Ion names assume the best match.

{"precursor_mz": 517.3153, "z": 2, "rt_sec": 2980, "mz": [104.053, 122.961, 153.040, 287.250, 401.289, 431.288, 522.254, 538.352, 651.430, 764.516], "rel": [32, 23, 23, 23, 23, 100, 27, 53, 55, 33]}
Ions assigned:
431.288,y7^2
651.430,y5
538.352,y4
764.516,y6
401.289,y3
Candidate: GDPLIHLLR
Match confidence: confident
Chemical formula: C47H80N14O12 | Monoisotopic mass: 1032.6080 Da | Intensity explained: 67% | Bond coverage: 5 of 8 | Specificity: one end was not made by the enzyme

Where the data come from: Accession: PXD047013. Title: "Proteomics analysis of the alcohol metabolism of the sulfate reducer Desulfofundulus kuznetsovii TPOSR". Organism: Desulfofundulus sp. TPOSR. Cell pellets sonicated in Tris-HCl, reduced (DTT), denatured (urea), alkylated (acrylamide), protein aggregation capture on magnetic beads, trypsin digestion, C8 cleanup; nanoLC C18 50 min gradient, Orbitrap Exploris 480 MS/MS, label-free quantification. Conditions of this sample: strain: TPOSR (DSM 110707); genome: GCF_011393055.1; material: cells; treatment: lactate (20 mM) as electron donor; time: mid-exponential phase. Digestion: trypsin. Note that the data were acquired on Orbitrap Exploris 480 with HCD fragmentation.